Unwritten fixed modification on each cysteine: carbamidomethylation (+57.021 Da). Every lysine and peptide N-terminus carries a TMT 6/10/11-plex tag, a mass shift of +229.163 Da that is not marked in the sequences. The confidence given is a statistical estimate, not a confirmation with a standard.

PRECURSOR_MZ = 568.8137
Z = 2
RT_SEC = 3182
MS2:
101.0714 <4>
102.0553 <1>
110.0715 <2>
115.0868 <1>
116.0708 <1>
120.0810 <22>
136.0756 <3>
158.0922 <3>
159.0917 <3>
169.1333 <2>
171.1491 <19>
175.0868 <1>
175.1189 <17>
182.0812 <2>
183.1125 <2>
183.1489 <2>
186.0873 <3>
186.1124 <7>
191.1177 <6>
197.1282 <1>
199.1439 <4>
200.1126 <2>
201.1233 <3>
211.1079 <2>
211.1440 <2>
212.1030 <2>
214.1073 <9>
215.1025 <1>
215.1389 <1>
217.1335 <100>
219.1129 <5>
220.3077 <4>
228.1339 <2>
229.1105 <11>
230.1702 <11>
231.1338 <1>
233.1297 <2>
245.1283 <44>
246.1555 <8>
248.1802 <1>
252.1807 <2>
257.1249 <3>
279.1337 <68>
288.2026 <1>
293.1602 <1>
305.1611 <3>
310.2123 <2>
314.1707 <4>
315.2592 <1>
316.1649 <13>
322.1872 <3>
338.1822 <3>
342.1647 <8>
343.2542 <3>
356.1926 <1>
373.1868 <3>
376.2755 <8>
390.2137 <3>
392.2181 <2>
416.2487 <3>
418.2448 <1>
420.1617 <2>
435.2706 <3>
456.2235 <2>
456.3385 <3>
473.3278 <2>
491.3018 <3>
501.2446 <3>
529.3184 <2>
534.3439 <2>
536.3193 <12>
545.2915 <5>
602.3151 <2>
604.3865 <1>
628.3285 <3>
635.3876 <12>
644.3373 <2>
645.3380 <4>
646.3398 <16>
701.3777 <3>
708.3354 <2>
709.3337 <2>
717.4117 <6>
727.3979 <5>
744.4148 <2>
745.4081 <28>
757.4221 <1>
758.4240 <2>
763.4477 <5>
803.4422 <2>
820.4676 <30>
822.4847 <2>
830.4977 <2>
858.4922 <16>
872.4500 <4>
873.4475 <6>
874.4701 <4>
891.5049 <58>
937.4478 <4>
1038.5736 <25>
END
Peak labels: imm. E (102.0553), imm. Y (136.0756), imm. W (159.0917), y1 (182.0812), whole tag (230.1702), y2 (279.1337), internal VLP (310.2123), y3 (392.2181), b1 (416.2487), b2 (545.2915), b3-H2O (628.3285), b3 (646.3398), a4 (717.4117), b4-H2O (727.3979), b4 (745.4081), a5 (830.4977), b5 (858.4922)
Best match: WETVLPY (prob. 98%)
Modifications: only the fixed ones
Formula: C53[13C]4H82N9[15N]O14
Monoisotopic mass: 1135.6117 Da
Precursor mass error: +1.1 ppm
Matched intensity: 24%
Bonds covered: 6 of 6
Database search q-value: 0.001
Peptide ends: one end was not made by the enzyme
Stretches of unproven order: none

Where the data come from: The analysed material came from Oceanidesulfovibrio marinus. Conditions of this sample: run type: fraction series; strain: CS1; material: cells. Proteins were subjected to digestion with trypsin. Instrument: Q Exactive Plus; fragmentation: HCD.